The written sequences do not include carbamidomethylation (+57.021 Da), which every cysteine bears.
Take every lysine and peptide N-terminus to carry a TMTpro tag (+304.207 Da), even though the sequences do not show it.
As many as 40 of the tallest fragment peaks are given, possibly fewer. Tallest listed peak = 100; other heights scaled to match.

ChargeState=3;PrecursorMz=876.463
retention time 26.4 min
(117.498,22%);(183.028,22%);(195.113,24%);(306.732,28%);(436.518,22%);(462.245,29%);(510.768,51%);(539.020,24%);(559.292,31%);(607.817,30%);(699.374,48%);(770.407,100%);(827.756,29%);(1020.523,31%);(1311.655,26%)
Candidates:
1. SSYGAPPSAPPPPPPPPPQGGSQR: 90%
Elemental formula: C112[13C]7H180N30[15N]2O35
Calculated monoisotopic mass: 2626.3464 Da
Cleavages seen: 7 of 23
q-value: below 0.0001
Taxon: Mus musculus
Ions assigned: 195.113 [int PP], 462.245 [y_9++], 510.768 [y_10++], 559.292 [y_11++], 607.817 [y_12++], 699.374 [b_4], 770.407 [b_5], 1020.523 [y_10], 1311.655 [y_13]

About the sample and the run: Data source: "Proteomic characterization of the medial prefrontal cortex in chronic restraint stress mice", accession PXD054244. Species of origin: Mus musculus. Experimental condition: material: medial prefrontal cortex. Proteolysis was carried out with trypsin. Note that the instrument was Orbitrap Fusion Lumos.